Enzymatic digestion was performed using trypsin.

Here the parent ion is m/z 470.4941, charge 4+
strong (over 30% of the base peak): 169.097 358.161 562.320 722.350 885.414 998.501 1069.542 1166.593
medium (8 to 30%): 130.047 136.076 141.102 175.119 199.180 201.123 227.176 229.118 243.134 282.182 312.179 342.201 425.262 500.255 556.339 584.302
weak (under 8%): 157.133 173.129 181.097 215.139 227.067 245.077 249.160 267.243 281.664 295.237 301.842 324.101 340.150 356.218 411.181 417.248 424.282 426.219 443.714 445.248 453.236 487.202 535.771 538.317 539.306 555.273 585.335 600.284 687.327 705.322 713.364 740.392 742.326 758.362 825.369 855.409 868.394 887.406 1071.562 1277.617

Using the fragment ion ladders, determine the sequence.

The neutral mass of the precursor (m/z 470.4941, 4+) is 1877.947 Da.

Stepping through the y ions from the C-terminus, beginning from water plus a proton (19.018):
y1 175.119: +156.101 = R
y2 312.179: +137.060 = H
y3 425.262: +113.083 = L/I
y4 562.320: +137.058 = H
y5 722.350: +160.030 = C(+57.02)
y6 885.414: +163.064 = Y
y7 998.501: +113.087 = L/I
y8 1069.542: +71.041 = A
y9 1166.593: +97.051 = P
MH+ minus the last y ion: 712.36 = an unresolved gap

Series: b; read from: N-terminus; start: a proton (1.007):
b2 227.176: +226.169 = possibly L/I + L/I
b3 356.218: +129.042 = E

Given the precursor mass, the b ion at 356.218 and the y ion at 1166.593 break bonds that are 357.15 apart: an unresolved gap

Result: {226.169}E{357.15}PALYC(+57.02)HLHR, incomplete where a mass is shown. Leu and Ile weigh the same, so both are written L.

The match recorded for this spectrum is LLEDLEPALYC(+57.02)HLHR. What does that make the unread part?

226.169 = LL (calculated 226.168)
357.15 = DLE (calculated 357.154)
Peptide mass: 1877.946 Da (calculated).

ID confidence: 99%
Peak labels: {"imm(Y)": 136.076, "int. PA-28": 141.102, "int. PA": 169.097, "y1": 175.119, "a2": 199.180, "int. DL-28": 201.123, "int. LE-28": 215.139, "int. ED-18": 227.067, "b2": 227.176, "int. DL": 229.118, "int. LE": 243.134, "int. ED": 245.077, "y4^2": 281.664, "int. PAL": 282.182, "y2": 312.179, "int. YC(+57.02)": 324.101, "int. LED-18": 340.150, "b3": 356.218, "int. LED": 358.161, "int. C(+57.02)HL": 411.181, "y3": 425.262, "int. PALY": 445.248, "b4-18": 453.236, "int. EDLE": 487.202, "y4": 562.320, "y5-17": 705.322, "y5": 722.350, "y6-17": 868.394, "y6": 885.414, "y7": 998.501, "y8": 1069.542, "y9": 1166.593, "y10-18": 1277.617}